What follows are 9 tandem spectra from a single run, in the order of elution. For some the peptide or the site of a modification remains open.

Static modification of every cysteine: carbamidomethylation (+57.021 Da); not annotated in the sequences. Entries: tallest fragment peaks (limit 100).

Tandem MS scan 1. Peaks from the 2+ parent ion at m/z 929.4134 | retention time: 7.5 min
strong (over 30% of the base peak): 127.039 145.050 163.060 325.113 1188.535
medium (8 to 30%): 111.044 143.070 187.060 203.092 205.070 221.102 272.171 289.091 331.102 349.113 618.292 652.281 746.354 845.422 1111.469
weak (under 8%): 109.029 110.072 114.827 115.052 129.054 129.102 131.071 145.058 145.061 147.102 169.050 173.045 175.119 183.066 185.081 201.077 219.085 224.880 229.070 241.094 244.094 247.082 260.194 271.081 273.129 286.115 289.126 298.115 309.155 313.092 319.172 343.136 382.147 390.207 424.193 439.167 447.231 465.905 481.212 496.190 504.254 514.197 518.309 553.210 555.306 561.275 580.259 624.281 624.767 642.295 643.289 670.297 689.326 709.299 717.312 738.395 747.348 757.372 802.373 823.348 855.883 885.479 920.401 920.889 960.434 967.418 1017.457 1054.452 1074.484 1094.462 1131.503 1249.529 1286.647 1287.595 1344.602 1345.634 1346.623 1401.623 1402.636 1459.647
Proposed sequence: GGGGGGGGGGVGGGGDVGAGGGGAGSR, secure
Calculated monoisotopic mass: 1856.8110 Da
Organism: Chlamydomonas reinhardtii
Order not shown by the fragments: G25-S26
Peaks accounted for:
1188.535 y16
746.354 y10
618.292 y8
652.281 b11-H2O
845.422 y11
382.147 b7-H2O
439.167 b8-H2O
496.190 b9-H2O
175.119 y1
1074.484 y14
689.326 y9
1017.457 y13
1287.595 y17
553.210 b10-H2O
1131.503 y15
319.172 y3
642.295 a11
561.275 y7
286.115 b5
1344.602 y18
920.401 prec-H2O^2+
920.889 prec-NH3^2+
1402.636 y19 isotope
1401.623 y19
1094.462 b17-H2O
960.434 y12
709.299 b12-H2O
670.297 b11
504.254 y6
823.348 b14-H2O
514.197 b9
343.136 b6
447.231 y5
390.207 y4
115.052 b2

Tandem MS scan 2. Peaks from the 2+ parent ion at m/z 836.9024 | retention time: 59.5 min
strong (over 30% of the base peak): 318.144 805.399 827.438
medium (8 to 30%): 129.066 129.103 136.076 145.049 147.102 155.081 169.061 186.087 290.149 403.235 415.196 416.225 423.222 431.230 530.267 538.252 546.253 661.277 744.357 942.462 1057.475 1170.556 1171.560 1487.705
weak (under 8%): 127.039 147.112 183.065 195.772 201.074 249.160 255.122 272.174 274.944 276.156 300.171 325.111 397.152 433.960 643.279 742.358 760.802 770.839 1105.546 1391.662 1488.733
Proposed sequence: GQPGYLDDPTVNPGSR, probable
Calculated monoisotopic mass: 1671.7853 Da
Organism: Chlamydomonas reinhardtii
Order not shown by the fragments: G1-Q2, P3-Y5, P9-V11, P13-R16
Peaks accounted for:
827.438 y8
318.144 internal-PGY
416.225 y4
186.087 b2
942.462 y9
530.267 y5
1057.475 y10
661.277 internal-PGYLDD
744.357 y14^2+
136.076 immonium Y
169.061 b2-NH3
546.253 internal-PGYLD
1171.560 y11 isotope
1170.556 y11
431.230 internal-PGYL
1487.705 y14

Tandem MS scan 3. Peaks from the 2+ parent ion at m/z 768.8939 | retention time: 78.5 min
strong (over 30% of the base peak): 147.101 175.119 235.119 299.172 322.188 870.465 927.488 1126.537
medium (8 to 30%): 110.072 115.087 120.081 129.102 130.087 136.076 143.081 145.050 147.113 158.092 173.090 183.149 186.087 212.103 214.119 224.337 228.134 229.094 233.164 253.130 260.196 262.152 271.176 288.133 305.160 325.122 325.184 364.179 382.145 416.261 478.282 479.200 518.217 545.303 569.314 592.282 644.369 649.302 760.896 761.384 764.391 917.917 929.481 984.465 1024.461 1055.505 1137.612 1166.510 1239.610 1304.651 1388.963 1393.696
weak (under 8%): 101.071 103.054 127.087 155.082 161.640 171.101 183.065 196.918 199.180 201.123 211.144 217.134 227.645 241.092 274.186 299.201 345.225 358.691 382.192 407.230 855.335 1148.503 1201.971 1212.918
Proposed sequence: GGGGGGGPLGPEVEAAVR, secure
Calculated monoisotopic mass: 1535.7692 Da
Organism: Chlamydomonas reinhardtii
Order not shown by the fragments: P8-L9, P11-E12
Peaks accounted for:
927.488 y9
870.465 y8
175.119 y1
382.145 b7-H2O
1137.612 y11
592.282 b9-H2O
569.314 y11^2+
416.261 y4
649.302 b10-H2O
158.092 y1-NH3
545.303 y5
212.103 internal-GGP
325.184 internal-GGPL
644.369 y6
479.200 b8-H2O
325.122 b6-H2O
229.094 b4
274.186 y2
345.225 y3

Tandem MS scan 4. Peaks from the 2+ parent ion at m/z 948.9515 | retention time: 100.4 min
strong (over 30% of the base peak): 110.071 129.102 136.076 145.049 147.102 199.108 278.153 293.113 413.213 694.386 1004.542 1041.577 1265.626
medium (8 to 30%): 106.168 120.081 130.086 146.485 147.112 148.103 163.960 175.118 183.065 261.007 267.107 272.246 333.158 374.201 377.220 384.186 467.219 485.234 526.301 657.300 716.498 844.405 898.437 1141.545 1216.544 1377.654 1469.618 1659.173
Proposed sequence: YEVQHVVGEGAYGMVMK, probable
Calculated monoisotopic mass: 1895.8910 Da
Organism: Chlamydomonas reinhardtii
Order not shown by the fragments: Y1-E2, V3-Q4, V7-M14
Peaks accounted for:
110.071 immonium H
278.153 y2
293.113 b2
129.102 y1-H2O
136.076 immonium Y
147.112 y1
657.300 b5
1141.545 y11
377.220 y3
1377.654 y13
130.086 y1-NH3

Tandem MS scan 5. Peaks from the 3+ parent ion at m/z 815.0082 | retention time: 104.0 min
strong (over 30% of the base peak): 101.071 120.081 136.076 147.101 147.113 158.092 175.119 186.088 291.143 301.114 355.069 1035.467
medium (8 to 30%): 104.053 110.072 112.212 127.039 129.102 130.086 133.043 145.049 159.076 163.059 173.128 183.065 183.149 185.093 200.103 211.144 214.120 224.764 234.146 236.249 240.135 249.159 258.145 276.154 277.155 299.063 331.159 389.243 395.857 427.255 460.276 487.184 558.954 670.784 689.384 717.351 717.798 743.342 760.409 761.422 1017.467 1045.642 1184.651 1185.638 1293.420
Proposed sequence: NADMSEEM[Oxidation]QADAVDCATQALEK, uncertain or NADM[Oxidation]SEEMQADAVDCATQALEK, outside chance
These differ only in where the modification sits.
Organism: Chlamydomonas reinhardtii
Peaks accounted for under the best match:
186.088 b2
1035.467 y9
147.113 y1
101.071 immonium Q
158.092 a2
301.114 b3
129.102 y1-H2O
689.384 y6
1017.467 y9-H2O
760.409 y7
258.145 y2-H2O
276.154 y2
104.053 immonium M
460.276 y4
130.086 y1-NH3
133.043 immonium C(cam)
389.243 y3

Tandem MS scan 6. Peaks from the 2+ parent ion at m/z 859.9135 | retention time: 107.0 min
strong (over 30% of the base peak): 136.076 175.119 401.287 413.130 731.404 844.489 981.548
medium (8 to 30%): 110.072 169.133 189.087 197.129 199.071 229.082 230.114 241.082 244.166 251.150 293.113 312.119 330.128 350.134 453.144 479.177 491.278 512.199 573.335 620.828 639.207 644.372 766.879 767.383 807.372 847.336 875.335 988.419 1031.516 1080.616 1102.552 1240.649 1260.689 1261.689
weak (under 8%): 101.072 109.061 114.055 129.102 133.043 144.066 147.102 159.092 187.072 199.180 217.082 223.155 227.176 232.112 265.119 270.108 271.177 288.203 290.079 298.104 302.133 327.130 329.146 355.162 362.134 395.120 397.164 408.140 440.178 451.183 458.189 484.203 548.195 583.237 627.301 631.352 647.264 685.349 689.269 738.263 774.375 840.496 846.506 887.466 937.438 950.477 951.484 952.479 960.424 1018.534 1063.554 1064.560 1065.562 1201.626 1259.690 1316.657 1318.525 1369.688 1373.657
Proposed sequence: ADYECVHLSAGDLLR, secure
Calculated monoisotopic mass: 1717.8094 Da
Order not shown by the fragments: A1-D2, G11-D12
Peaks accounted for:
981.548 y9
731.404 y7
844.489 y8
136.076 immonium Y
401.287 y3
175.119 y1
110.072 immonium H
1080.616 y10
875.335 b7
1240.649 y11
491.278 y9^2+
350.134 b3
644.372 y6
293.113 internal-YE
479.177 b4
767.383 y13^2+ isotope
620.828 y11^2+
573.335 y5
766.879 y13^2+
453.144 internal-YEC
639.207 b5
988.419 b8
251.150 internal-HL
847.336 a7
960.424 a8
451.183 a4
408.140 internal-DYE
288.203 y2
685.349 y12^2+
223.155 internal-HL-CO
133.043 immonium C(cam)
1318.525 b12
227.176 internal-LL
397.164 internal-CVH
1369.688 y12
199.180 internal-LL-CO
187.072 b2
271.177 y2-NH3
265.119 internal-YE-CO
290.079 internal-EC

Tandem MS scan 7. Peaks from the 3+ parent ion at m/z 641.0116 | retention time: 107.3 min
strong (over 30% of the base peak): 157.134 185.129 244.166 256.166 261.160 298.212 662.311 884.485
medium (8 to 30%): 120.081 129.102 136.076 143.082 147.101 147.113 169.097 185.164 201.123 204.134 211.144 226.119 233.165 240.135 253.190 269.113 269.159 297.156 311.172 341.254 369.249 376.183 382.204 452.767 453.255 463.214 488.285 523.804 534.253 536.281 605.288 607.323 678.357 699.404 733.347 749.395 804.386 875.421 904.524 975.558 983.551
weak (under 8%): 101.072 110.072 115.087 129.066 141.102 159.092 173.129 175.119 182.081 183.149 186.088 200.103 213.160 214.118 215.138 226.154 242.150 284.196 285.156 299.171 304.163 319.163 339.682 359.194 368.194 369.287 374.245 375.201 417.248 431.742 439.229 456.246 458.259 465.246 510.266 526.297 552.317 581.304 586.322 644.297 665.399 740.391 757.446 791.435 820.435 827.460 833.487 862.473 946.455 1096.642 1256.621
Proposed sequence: IAALPAGAPAAAAAAAGAASGDGK, secure
Calculated monoisotopic mass: 1920.0065 Da
Organism: Chlamydomonas reinhardtii
Order not shown by the fragments: I1-A2, P5-A8, P9-A10
Peaks accounted for:
185.129 b2
256.166 b3
662.311 y8
157.134 a2
733.347 y9
341.254 a4
204.134 y2
804.386 y10
297.156 internal-PAGA
463.214 y5
534.253 y6
369.249 b4
226.119 internal-PAG
875.421 y11
376.183 y4
129.102 y1-H2O
240.135 internal-APA
605.288 y7
311.172 internal-APAA
147.113 y1
904.524 b11
975.558 b12
1256.621 y16
200.103 internal-AGA
665.399 b8
214.118 internal-AAA
285.156 internal-AAAA
319.163 y3
946.455 y12
465.246 internal-PAGAPA
833.487 b10
644.297 y8-H2O
Probable second peptide in the scan: LALVGQLQVDPK/2 at m/z 640.88, with y2 244.166, b3 298.212, y3 359.194, y4 458.259, y5 586.322, y6 699.404, y7 827.460, y8 884.485, y9 983.551, y10 1096.642

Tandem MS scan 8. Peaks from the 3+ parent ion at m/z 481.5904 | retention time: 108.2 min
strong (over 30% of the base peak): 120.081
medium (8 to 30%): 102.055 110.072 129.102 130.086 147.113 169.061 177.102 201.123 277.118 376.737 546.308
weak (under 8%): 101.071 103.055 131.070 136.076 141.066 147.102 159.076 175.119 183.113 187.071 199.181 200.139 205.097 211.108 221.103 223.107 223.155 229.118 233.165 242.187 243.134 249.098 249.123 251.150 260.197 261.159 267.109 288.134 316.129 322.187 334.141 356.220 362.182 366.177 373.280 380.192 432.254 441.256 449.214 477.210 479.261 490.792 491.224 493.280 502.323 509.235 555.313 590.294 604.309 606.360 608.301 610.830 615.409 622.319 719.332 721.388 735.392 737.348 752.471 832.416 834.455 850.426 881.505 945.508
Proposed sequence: EGFEVEHIELIK, secure
Calculated monoisotopic mass: 1441.7453 Da
Organism: Chlamydomonas reinhardtii
Order not shown by the fragments: E1-G2
Peaks accounted for:
120.081 immonium F
147.113 y1
130.086 y1-NH3
102.055 a1
129.102 y1-H2O
376.737 y6^2+
177.102 internal-GF-CO
169.061 b2-H2O
110.072 immonium H
201.123 internal-EV-CO
277.118 internal-FE
546.308 y9-H2O^2+
432.254 y7-H2O^2+
490.792 y8^2+
502.323 y4
615.409 y5
260.197 y2
249.123 internal-FE-CO
249.098 internal-EH-H2O
752.471 y6
493.280 internal-HIEL
881.505 y7
380.192 internal-EHI
366.177 internal-VEH
267.109 internal-EH
205.097 internal-GF
356.220 internal-IEL
441.256 y7^2+
243.134 internal-IE
316.129 b3-H2O
373.280 y3
251.150 internal-HI
229.118 internal-EV
362.182 internal-EHI-H2O
509.235 internal-EHIE
555.313 y9^2+
223.155 internal-HI-CO
159.076 a2
187.071 b2
242.187 y2-H2O
211.108 internal-EV-H2O
334.141 b3
479.261 internal-VEHI

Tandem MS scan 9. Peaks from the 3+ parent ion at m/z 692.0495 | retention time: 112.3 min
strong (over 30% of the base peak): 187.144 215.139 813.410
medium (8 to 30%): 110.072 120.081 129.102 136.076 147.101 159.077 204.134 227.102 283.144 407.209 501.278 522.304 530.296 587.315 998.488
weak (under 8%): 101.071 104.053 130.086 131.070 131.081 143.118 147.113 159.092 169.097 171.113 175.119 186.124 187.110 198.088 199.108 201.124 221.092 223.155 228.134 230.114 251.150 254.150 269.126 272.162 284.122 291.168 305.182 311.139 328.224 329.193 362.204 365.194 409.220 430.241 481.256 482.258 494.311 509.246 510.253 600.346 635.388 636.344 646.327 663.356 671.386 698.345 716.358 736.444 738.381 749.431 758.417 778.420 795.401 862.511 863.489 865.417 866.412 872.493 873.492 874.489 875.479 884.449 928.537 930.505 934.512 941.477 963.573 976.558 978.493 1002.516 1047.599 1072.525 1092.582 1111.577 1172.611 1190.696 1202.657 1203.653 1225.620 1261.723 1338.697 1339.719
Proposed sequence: TLISAIHLNLGGAPEGPAGTGK, secure
Calculated monoisotopic mass: 2073.1219 Da
Organism: Chlamydomonas reinhardtii
Order not shown by the fragments: T1-L2, S4-I6, P17-A18
Peaks accounted for:
187.144 a2
215.139 b2
813.410 y9
110.072 immonium H
587.315 y7
407.209 y9^2+
129.102 y1-H2O
204.134 y2
998.488 y12
159.077 internal-SA
530.296 y6
227.102 internal-PE
716.358 y8
941.477 y11
199.108 internal-PE-CO
362.204 y4
143.118 internal-LG-CO
147.113 y1
1225.620 y14
251.150 internal-IH
409.220 internal-SAIH
738.381 y16^2+
230.114 internal-AGT
795.401 y9-H2O
171.113 internal-LG
1338.697 y15
254.150 internal-ISA-H2O
930.505 y20^2+
201.124 internal-IS
130.086 y1-NH3
698.345 y8-H2O
1111.577 y13
1190.696 b12
131.081 internal-SA-CO
305.182 y3
187.110 y2-NH3
1261.723 b13
328.224 b3
186.124 y2-H2O
223.155 internal-IH-CO
169.097 internal-AP
365.194 internal-HLN
228.134 internal-LN
284.122 internal-PEG
884.449 y10
963.573 b9
671.386 b14-NH3^2+
736.444 b7
272.162 internal-ISA

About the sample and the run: Taxonomy: Chlamydomonas reinhardtii. The study asks how different transition zone proteins control the protein composition of cilia in Chlamydomonas reinhardtii. Cilia were isolated from wild type and three transition zone mutants (tctn1, cep290, nphp4) and profiled by label-free proteomics. Conditions of this sample: strain: 21gr (CC-1690, mt+); genotype: wild type; material: cilia. Protease used: trypsin. Data were collected with HCD fragmentation on Q Exactive HF.